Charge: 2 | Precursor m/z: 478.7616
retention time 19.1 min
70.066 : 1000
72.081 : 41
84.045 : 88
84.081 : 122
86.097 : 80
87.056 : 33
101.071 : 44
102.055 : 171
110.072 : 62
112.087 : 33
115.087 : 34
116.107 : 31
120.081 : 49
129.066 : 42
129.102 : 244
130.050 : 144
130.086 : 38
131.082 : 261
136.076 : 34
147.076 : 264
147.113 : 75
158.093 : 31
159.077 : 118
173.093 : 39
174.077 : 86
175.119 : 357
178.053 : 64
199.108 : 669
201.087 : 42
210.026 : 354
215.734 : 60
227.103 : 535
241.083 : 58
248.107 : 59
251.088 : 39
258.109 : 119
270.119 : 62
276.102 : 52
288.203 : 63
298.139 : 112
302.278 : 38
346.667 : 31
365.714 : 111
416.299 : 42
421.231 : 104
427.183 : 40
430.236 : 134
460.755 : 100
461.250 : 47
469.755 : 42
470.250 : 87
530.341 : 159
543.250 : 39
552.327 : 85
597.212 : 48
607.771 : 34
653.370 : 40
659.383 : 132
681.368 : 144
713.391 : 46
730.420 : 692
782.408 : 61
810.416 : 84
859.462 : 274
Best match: PEAENKIR 99%
Modifications: none
Chemical formula: C40H69N13O14
Calculated monoisotopic mass: 955.5087 Da
Error: -0.0 ppm
Share of listed intensity explained: 63%
Backbone bonds with an ion: 7 of 7
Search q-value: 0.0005
Source protein: ATP synthase F0 sector subunit C (atpH, D1J793)
Precursor neutral mass: 955.509 Da
Order not shown by the fragments: none
Interpreted peaks: imm P at 70.066; y6 at 730.420; a2 at 199.108; b2 at 227.103; y1 at 175.119; y7 at 859.462; imm E at 102.055; y4 at 530.341; y7++ at 430.236; y5 at 659.383; imm K-NH3 at 84.081; b3 at 298.139; y6++ at 365.714; y7-H2O++ at 421.231; imm E-H2O at 84.045; p-NH3++ at 470.250; imm L/I at 86.097; y2 at 288.203; b7 at 782.408; y6-NH3 at 713.391; internal-EA at 201.087; p-H2O++ at 469.755; y3 at 416.299; b4 at 427.183; internal-EA-CO at 173.093; imm N at 87.056; imm R-NH3 at 112.087; y1-NH3 at 158.093

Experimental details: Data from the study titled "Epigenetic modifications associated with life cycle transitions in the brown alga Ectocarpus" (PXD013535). Organism of origin: Ectocarpus siliculosus. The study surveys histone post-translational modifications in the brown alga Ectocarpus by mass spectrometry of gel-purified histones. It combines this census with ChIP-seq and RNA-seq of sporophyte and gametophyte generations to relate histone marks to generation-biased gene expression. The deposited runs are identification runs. The protease here was trypsin. Instrument used: Q Exactive HF-X. Fragmentation used: HCD.